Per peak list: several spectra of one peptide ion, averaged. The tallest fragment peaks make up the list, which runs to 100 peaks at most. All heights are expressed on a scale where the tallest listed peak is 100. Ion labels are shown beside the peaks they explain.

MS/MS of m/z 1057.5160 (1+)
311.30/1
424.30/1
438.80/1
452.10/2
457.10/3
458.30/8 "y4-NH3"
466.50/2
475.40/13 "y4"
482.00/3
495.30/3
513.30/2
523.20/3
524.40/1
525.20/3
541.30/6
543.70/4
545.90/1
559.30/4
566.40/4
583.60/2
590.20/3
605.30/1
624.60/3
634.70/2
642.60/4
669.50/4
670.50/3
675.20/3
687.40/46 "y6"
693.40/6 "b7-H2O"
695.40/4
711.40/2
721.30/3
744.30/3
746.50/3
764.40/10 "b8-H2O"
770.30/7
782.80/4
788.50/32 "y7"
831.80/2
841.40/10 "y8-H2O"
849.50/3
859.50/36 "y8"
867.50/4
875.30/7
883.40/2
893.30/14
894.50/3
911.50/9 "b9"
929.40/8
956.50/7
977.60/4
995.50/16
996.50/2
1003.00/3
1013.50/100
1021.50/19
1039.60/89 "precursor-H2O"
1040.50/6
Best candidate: TPATPDQAEK, confident, 99%
Calculated monoisotopic mass: 1056.5088 Da; Organism: Escherichia coli; Stretches of unproven order: T1-P2, P5-D6, Q7-E9

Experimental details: This one is from Escherichia coli. Fragmentation was done with CID. Expect fragment mass errors of up to 0.5 m/z.